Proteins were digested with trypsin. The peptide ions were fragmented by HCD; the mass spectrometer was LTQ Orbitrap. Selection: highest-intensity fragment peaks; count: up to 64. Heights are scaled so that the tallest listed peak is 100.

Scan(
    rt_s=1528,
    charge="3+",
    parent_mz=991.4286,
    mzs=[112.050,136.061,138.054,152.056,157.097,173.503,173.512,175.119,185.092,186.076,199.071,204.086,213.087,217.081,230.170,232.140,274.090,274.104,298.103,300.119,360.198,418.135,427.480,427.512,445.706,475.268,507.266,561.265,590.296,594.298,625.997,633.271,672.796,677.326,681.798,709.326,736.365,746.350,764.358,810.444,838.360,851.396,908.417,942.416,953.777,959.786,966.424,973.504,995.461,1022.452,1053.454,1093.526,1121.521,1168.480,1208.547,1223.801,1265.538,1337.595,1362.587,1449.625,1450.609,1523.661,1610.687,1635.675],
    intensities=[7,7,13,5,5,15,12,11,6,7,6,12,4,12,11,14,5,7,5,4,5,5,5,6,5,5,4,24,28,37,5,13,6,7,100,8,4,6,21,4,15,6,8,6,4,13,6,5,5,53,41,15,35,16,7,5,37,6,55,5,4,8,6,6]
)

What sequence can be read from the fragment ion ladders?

With m/z 991.4286 and charge 3+, the precursor has a neutral mass of 2971.264 Da.

The y ladder begins at 19.018 (water plus a proton) and is read from the C-terminus:
y1 175.119: +156.101 = R
y2 232.140: +57.021 = G
y3 360.198: +128.058 = Q
y4 507.266: +147.068 = F
y5 594.298: +87.032 = S
y6 709.326: +115.028 = D
y7 838.360: +129.034 = E
y8 966.424: +128.064 = Q
y9 1053.454: +87.030 = S
y10 1168.480: +115.026 = D
y11 1265.538: +97.058 = P
y12 1362.587: +97.049 = P
y13 1449.625: +87.038 = S
y15 1635.675: +186.050 = possibly A + D, or E + G (order not shown)
Spacing between the final y ion and MH+: 1336.60 = an unassigned stretch

b ions read from the N-terminal end; the starting point is a proton (1.007):
b? 475.268: +474.261 = possibly M + N, after taking off the terminal +229.16 (order not shown)
b? 590.296: +115.028 = D
b? 677.326: +87.030 = S
b? 764.358: +87.032 = S
b? 851.396: +87.038 = S
b? 908.417: +57.021 = G
b? 1022.452: +114.035 = N
b? 1121.521: +99.069 = V
b? 1208.547: +87.026 = S
b? 1337.595: +129.048 = E
b? 1523.661: +186.066 = possibly W, or A + D, or E + G (order not shown)
b? 1610.687: +87.026 = S

From these steps alone: <gap 474.261>DSSSGNVSE<gap 186.066>SPPDSQEDSFQGR.

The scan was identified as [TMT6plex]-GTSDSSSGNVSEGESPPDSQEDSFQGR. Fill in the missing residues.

474.261: [TMT6plex]-GTS, 474.264 by calculation
186.066: GE, 186.064 by calculation
Whole peptide: calculated 2971.275 Da, measured 2971.264.

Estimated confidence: 99%
Marked peaks: 157.097 SP-CO internal, 175.119 y1, 185.092 SP internal, 199.071 SE-H2O internal, 213.087 PD internal, 217.081 SE internal, 230.170 whole tag, 232.140 y2, 274.104 SEG internal, 300.119 PDS internal, 360.198 y3, 475.268 b3, 507.266 y4, 590.296 b4, 594.298 y5, 633.271 y11++, 672.796 y12-H2O++, 677.326 b5, 681.798 y12++, 709.326 y6, 736.365 a6, 746.350 b6-H2O, 764.358 b6, 838.360 y7, 851.396 b7, 908.417 b8, 966.424 y8, 1022.452 b9, 1053.454 y9, 1093.526 a10, 1121.521 b10, 1168.480 y10, 1208.547 b11, 1265.538 y11, 1337.595 b12, 1362.587 y12, 1449.625 y13, 1523.661 b14, 1610.687 b15, 1635.675 y15